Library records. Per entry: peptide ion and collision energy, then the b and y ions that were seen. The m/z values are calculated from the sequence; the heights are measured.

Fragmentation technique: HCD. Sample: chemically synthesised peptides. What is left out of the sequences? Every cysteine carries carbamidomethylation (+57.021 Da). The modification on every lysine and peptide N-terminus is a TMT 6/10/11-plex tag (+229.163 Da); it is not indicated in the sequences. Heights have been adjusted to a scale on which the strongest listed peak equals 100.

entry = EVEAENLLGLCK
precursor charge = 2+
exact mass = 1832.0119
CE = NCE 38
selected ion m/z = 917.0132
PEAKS
	359.213(100.0) <b1+>
	706.412(81.0) <y4+>
	587.324(71.0) <b3+>
	536.306(60.0) <y2+>
	901.446(60.0) <b6+>
	376.276(49.0) <y1+>
	458.281(44.0) <b2+>
	787.404(44.0) <b5+>
	819.496(40.0) <y5+>
	1014.531(40.0) <b7+>
	658.361(35.0) <b4+>
	649.390(23.0) <y3+>
	1127.615(16.0) <b8+>
	932.580(15.0) <y6+>
	1046.623(15.0) <y7+>
	1184.636(12.0) <b9+>
	588.336(10.0) <y8++>
	1246.703(10.0) <y9+>
	1175.666(8.0) <y8+>
	1375.745(6.0) <y10+>
	1297.720(5.0) <b10+>
	1474.814(5.0) <y11+>
	1457.751(1.0) <b11+>

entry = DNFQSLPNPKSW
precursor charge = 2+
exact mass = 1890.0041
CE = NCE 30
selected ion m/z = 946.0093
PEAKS
	957.536(100.0) <y6+>
	934.483(66.0) <b6+>
	345.197(63.0) <b1+>
	746.440(53.0) <y4+>
	800.448(51.0) <b10++>
	843.964(40.0) <b11++>
	821.399(31.0) <b5+>
	734.367(24.0) <b4+>
	1145.579(20.0) <b8+>
	606.308(16.0) <b3+>
	1546.822(13.0) <y11+>
	459.240(12.0) <b2+>
	1157.652(12.0) <y8+>
	1070.620(10.0) <y7+>
	860.483(7.0) <y5+>
	1285.710(5.0) <y9+>
	1432.779(4.0) <y10+>
	649.387(3.0) <y3+>
	1031.536(2.0) <b7+>
	205.097(1.0) <y1+>
	579.329(1.0) <y8++>

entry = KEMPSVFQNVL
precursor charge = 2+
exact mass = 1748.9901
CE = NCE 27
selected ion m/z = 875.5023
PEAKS
	809.955(100.0) <b10++>
	760.421(83.0) <b9++>
	703.399(34.0) <b8++>
	565.836(7.0) <b6++>
	639.370(7.0) <b7++>
	847.511(7.0) <b3+>
	1277.733(6.0) <b7+>
	1130.664(5.0) <b6+>
	716.471(3.0) <b2+>
	903.493(3.0) <y8+>
	473.272(2.0) <y4+>
	516.302(2.0) <b5++>
	620.340(2.0) <y5+>
	1405.791(2.0) <b8+>
	345.213(1.0) <y3+>
	587.428(1.0) <b1+>
	1031.596(1.0) <b5+>

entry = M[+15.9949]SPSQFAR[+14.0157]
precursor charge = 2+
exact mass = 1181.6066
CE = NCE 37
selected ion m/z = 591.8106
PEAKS
	189.135(100.0) <y1+>
	719.383(91.0) <y6+>
	806.416(58.0) <y7+>
	776.381(20.0) <b5+>
	377.206(18.0) <b1+>
	464.238(12.0) <b2+>
	923.449(8.0) <b6+>
	648.322(7.0) <b4+>
	994.487(7.0) <b7+>
	535.299(6.0) <y4+>
	260.172(5.0) <y2+>
	622.331(5.0) <y5+>
	407.240(4.0) <y3+>

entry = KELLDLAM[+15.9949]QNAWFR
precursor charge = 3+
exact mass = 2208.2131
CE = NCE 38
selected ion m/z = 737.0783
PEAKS
	529.337(100.0) <b5++>
	358.739(29.0) <b2++>
	621.397(23.0) <b7++>
	415.281(22.0) <b3++>
	585.879(22.0) <b6++>
	175.119(13.0) <y1+>
	471.823(11.0) <b4++>
	693.347(7.0) <y5+>
	821.405(7.0) <y6+>
	1057.666(5.0) <b5+>
	294.218(4.0) <b1++>
	322.187(4.0) <y2+>
	508.267(4.0) <y3+>
	579.304(4.0) <y4+>
	694.915(3.0) <b8++>
	829.555(3.0) <b3+>
	587.428(2.0) <b1+>
	815.966(2.0) <b10++>
	1170.750(2.0) <b6+>
	758.944(1.0) <b9++>
	942.639(1.0) <b4+>
	968.441(1.0) <y7+>
	1039.478(1.0) <y8+>
	1152.562(1.0) <y9+>
	1241.787(1.0) <b7+>

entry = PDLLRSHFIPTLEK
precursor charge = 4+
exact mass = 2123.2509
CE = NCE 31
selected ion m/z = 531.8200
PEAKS
	654.885(100.0) <b9++>
	598.343(84.0) <b8++>
	408.755(47.0) <y5++>
	505.318(40.0) <y2+>
	524.809(40.0) <b7++>
	618.402(28.0) <y3+>
	376.276(24.0) <y1+>
	816.503(22.0) <y5+>
	719.450(18.0) <y4+>
	753.935(18.0) <b11++>
	399.231(8.0) <b8+++>
	436.926(4.0) <b9+++>
	442.250(4.0) <b2+>
	810.477(3.0) <b12++>
	309.705(2.0) <y3++>
	502.959(2.0) <b11+++>
	350.208(1.0) <b7+++>
	469.277(1.0) <b10+++>
	703.411(1.0) <b10++>

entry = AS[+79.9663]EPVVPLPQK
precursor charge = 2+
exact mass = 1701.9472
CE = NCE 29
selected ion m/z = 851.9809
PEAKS
	811.524(100.0) <y5+>
	601.387(89.0) <y3+>
	376.276(40.0) <y1+>
	1106.714(35.0) <y8+>
	892.438(31.0) <b6+>
	301.207(25.0) <b1+>
	597.248(23.0) <b3+>
	910.592(17.0) <y6+>
	468.206(11.0) <b2+>
	793.369(10.0) <b5+>
	1102.575(10.0) <b8+>
	1235.756(6.0) <y9+>
	714.471(5.0) <y4+>
	504.334(2.0) <y2+>

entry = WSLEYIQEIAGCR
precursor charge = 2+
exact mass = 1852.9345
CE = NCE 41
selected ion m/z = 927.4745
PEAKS
	745.408(100.0) <b4+>
	908.472(76.0) <b5+>
	503.282(54.0) <b2+>
	416.250(46.0) <b1+>
	175.119(45.0) <y1+>
	576.292(42.0) <y5+>
	1109.541(32.0) <y9+>
	616.366(30.0) <b3+>
	1438.699(27.0) <y12+>
	1021.556(26.0) <b6+>
	463.208(23.0) <y4+>
	946.477(17.0) <y8+>
	392.171(15.0) <y3+>
	1238.583(15.0) <y10+>
	705.335(11.0) <y6+>
	833.393(11.0) <y7+>
	1149.614(11.0) <b7+>
	1351.667(9.0) <y11+>
	1278.657(8.0) <b8+>
	335.150(4.0) <y2+>

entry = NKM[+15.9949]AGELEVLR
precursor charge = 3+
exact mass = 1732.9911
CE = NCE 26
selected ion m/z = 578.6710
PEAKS
	674.371(100.0) <b8++>
	175.119(88.0) <y1+>
	723.905(78.0) <b9++>
	780.447(51.0) <b10++>
	387.271(49.0) <y3+>
	758.441(46.0) <y6+>
	553.307(44.0) <b6++>
	629.398(24.0) <y5+>
	460.275(23.0) <b4++>
	351.239(20.0) <b2++>
	424.757(17.0) <b3++>
	609.849(14.0) <b7++>
	815.462(14.0) <y7+>
	344.213(10.0) <b1+>
	488.786(9.0) <b5++>
	695.900(9.0) <y10++>
	886.499(9.0) <y8+>
	288.203(4.0) <y2+>

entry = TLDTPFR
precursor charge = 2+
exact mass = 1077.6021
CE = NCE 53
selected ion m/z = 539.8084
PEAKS
	559.329(100.0) <b3+>
	175.119(76.0) <y1+>
	331.218(43.0) <b1+>
	520.288(24.0) <y4+>
	444.302(22.0) <b2+>
	419.240(17.0) <y3+>
	660.377(9.0) <b4+>
	322.187(6.0) <y2+>
	635.315(1.0) <y5+>

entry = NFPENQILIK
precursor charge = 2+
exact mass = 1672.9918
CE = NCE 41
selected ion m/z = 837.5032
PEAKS
	344.213(100.0) <b1+>
	376.276(54.0) <y1+>
	491.282(49.0) <b2+>
	489.360(26.0) <y2+>
	602.444(24.0) <y3+>
	959.478(23.0) <b6+>
	831.420(18.0) <b5+>
	717.377(13.0) <b4+>
	715.528(8.0) <y4+>
	1072.562(8.0) <b7+>
	1183.725(4.0) <y8+>
	588.334(3.0) <b3+>
	843.586(3.0) <y5+>
	1185.646(3.0) <b8+>
	957.629(2.0) <y6+>
	1086.672(1.0) <y7+>

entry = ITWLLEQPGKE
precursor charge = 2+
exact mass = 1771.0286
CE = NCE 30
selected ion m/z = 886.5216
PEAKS
	659.393(100.0) <y4+>
	1113.651(46.0) <b7+>
	343.254(43.0) <b1+>
	743.465(39.0) <b4+>
	985.592(35.0) <b6+>
	1029.578(35.0) <y7+>
	856.549(31.0) <b5+>
	812.995(30.0) <b10++>
	916.494(28.0) <y6+>
	444.302(24.0) <b2+>
	787.451(24.0) <y5+>
	630.381(23.0) <b3+>
	1429.789(23.0) <y10+>
	1142.662(21.0) <y8+>
	1328.741(12.0) <y9+>
	562.340(5.0) <y3+>
	505.318(3.0) <y2+>

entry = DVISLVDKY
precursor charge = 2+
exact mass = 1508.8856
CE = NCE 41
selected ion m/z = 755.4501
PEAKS
	345.197(100.0) <b1+>
	539.339(68.0) <y2+>
	444.266(66.0) <b2+>
	644.382(57.0) <b4+>
	557.350(43.0) <b3+>
	971.561(28.0) <b7+>
	757.466(25.0) <b5+>
	953.551(23.0) <y6+>
	654.366(22.0) <y3+>
	753.434(16.0) <y4+>
	856.534(15.0) <b6+>
	866.518(9.0) <y5+>
	1066.635(8.0) <y7+>
	1165.703(5.0) <y8+>
	664.913(1.0) <b8++>

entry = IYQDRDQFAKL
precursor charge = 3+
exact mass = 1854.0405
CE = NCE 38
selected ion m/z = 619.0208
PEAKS
	553.830(100.0) <y7++>
	560.397(81.6) <y3+>
	756.904(76.3) <y10++>
	510.769(73.7) <b6++>
	489.360(65.8) <y2+>
	749.403(65.8) <b4+>
	343.254(60.5) <b1+>
	707.465(47.4) <y4+>
	506.318(42.1) <b2+>
	634.376(34.2) <b3+>
	835.524(29.0) <y5+>
	453.256(21.1) <b5++>
	574.799(21.1) <b7++>
	611.343(18.4) <y8++>
	950.551(15.8) <y6+>
	648.333(10.5) <b8++>
	683.851(10.5) <b9++>
	675.372(7.9) <y9++>
	1020.531(7.9) <b6+>
	132.102(5.3) <y1+>
	475.779(2.6) <y6++>
	1366.695(2.6) <b9+>